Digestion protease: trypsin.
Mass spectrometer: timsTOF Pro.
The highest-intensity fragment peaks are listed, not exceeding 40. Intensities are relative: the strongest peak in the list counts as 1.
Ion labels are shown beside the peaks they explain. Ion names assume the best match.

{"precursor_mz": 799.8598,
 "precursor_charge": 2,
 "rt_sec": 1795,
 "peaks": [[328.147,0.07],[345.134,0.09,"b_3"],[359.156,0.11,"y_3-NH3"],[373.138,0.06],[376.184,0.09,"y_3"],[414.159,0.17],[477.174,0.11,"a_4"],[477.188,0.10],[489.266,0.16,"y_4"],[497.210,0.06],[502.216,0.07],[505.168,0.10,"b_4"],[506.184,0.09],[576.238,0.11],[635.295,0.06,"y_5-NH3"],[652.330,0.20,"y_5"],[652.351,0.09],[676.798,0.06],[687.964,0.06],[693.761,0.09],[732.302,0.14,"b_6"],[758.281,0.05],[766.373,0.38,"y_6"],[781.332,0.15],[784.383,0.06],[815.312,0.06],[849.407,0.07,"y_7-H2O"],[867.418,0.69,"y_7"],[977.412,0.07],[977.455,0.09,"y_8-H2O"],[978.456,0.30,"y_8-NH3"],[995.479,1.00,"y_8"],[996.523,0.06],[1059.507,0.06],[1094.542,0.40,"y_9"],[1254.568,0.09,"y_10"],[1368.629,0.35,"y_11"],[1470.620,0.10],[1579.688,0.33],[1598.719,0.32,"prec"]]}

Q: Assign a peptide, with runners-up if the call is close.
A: TENC(cam)VQTNYLNDK - very high, 99%

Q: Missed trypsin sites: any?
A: Zero.

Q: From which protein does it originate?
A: C-type lectin domain-containing protein (A0A673YK30, Salmo trutta), residues 156 to 168; number of other genes with the same peptide: 1.

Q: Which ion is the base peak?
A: The ion y_8 gives the peak at m/z 995.479; it corresponds to the last 8 residues (QTNYLNDK), charge 1+.

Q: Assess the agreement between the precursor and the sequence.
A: Taking 799.8594 as the calculated m/z, the error equals +0.5 ppm.